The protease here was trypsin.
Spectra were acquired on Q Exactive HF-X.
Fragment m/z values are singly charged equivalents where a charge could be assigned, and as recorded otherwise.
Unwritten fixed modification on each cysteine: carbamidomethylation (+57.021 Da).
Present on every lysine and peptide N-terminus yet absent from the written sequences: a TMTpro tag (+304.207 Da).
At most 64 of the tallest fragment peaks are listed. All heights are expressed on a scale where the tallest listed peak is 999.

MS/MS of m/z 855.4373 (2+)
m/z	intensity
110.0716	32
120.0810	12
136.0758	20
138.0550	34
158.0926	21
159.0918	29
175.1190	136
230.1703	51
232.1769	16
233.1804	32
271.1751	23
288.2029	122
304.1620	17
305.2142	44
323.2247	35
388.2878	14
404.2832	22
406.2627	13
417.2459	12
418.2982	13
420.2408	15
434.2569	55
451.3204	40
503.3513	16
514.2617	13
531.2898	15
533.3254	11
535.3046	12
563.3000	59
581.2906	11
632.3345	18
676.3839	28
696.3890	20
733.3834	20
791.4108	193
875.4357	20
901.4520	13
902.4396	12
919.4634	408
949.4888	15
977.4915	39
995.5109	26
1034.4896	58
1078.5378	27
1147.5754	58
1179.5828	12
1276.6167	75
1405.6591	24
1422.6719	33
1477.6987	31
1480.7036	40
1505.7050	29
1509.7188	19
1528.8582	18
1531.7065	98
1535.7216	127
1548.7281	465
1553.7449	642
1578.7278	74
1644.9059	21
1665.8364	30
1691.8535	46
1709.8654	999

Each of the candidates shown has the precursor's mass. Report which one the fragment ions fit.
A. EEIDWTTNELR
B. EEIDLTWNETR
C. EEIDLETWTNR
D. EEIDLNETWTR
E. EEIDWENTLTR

Option A. The counts of b and y ions that match are 18 for A, 9 for B, 9 for C, 9 for D and 11 for E.

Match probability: 0.99
Ions assigned: y1-NH3 (158.0926); immonium W (159.0918); y1 (175.1190); y2-NH3 (271.1751); y2 (288.2029); whole tag (305.2142); a1 (406.2627); y3 (417.2459); b1 (434.2569); y4-NH3 (514.2617); y4 (531.2898); a2 (535.3046); b2 (563.3000); y5 (632.3345); b3 (676.3839); y6 (733.3834); b4 (791.4108); y7-H2O (901.4520); y7-NH3 (902.4396); y7 (919.4634); a5 (949.4888); b5 (977.4915); y8 (1034.4896); b6 (1078.5378); y9 (1147.5754); b7 (1179.5828); y10 (1276.6167); b9 (1422.6719); p (1709.8654)